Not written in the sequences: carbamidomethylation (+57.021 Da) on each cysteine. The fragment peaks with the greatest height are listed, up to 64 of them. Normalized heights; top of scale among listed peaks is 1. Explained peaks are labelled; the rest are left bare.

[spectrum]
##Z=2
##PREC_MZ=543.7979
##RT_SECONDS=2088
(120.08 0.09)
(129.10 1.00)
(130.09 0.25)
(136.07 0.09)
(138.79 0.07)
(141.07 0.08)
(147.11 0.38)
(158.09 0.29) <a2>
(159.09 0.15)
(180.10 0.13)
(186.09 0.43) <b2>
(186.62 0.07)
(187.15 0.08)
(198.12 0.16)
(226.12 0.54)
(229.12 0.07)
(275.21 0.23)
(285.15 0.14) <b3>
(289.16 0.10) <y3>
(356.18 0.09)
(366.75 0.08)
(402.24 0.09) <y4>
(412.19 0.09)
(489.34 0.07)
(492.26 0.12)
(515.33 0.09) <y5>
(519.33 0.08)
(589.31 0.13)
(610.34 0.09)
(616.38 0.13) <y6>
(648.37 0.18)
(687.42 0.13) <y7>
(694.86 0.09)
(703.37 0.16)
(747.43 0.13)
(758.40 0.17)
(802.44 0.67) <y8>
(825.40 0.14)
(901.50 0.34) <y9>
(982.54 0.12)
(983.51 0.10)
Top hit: NAVDATLLGGR 0.99
Modifications: none
Formula: C45H79N15O16
Calculated monoisotopic mass: 1085.5829 Da
Precursor mass error: -1.5 ppm
Backbone bonds with an ion: 7 of 10
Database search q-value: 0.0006
Observed mass: 1085.581 Da
Order taken from the database: N1-A2, G9-R11

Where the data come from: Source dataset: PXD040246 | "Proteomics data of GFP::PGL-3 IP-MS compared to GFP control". Species of origin: Caenorhabditis elegans. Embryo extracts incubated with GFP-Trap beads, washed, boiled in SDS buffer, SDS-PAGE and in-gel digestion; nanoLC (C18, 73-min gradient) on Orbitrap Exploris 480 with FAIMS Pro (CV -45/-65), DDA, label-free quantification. Proteins were subjected to digestion with trypsin. The instrument was Orbitrap Exploris 480, and the fragmentation method was HCD.